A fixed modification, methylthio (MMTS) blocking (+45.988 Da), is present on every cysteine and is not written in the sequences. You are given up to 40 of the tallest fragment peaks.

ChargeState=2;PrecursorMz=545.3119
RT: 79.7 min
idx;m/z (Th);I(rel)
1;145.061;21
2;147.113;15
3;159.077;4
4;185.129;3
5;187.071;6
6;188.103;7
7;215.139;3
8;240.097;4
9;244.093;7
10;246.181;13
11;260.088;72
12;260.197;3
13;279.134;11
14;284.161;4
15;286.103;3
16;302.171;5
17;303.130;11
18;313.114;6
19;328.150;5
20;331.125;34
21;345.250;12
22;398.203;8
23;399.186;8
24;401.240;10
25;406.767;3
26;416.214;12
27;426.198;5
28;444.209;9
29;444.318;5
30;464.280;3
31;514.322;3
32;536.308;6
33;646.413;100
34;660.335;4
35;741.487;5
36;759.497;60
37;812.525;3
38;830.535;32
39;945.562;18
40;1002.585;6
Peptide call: SGDALTTVVVK
Probability correct: 0.99
Calculated monoisotopic mass: 1088.6077 Da; Share of listed intensity explained: 90%; Backbone bonds with an ion: 9 of 10; Species: Mus musculus; Order taken from the database: none
Annotation: 646.413 y(6), 260.088 b(3), 759.497 y(7), 331.125 b(4), 830.535 y(8), 145.061 b(2), 945.562 y(9), 147.113 y(1), 246.181 y(2), 345.250 y(3), 416.214 a(5), 303.130 a(4), 401.240 internal-TTVV, 444.209 b(5), 244.093 internal-GDA, 313.114 b(4)-H2O, 536.308 parent-H2O²⁺, 187.071 internal-DA, 1002.585 y(10), 444.318 y(4), 426.198 b(5)-H2O, 741.487 y(7)-H2O, 302.171 internal-TTV, 159.077 internal-DA-CO, 284.161 internal-TTV-H2O, 812.525 y(8)-H2O, 215.139 internal-LT, 464.280 y(9)-H2O²⁺, 406.767 y(8)-H2O²⁺, 185.129 internal-AL

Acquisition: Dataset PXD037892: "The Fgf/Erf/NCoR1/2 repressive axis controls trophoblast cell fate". Organism of origin: Mus musculus. The sample: strain: TSGFP trophoblast stem cell line; material: trophoblast stem cells; genotype: Tbl1x-3xFlag overexpression; treatment: PD0325901; dose: 3 µM; extract: anti-FLAG co-immunoprecipitation of nuclear extract, on-bead digest; method: Orbitrap Fusion Lumos. Proteolysis: trypsin. The experiment used HCD for fragmentation.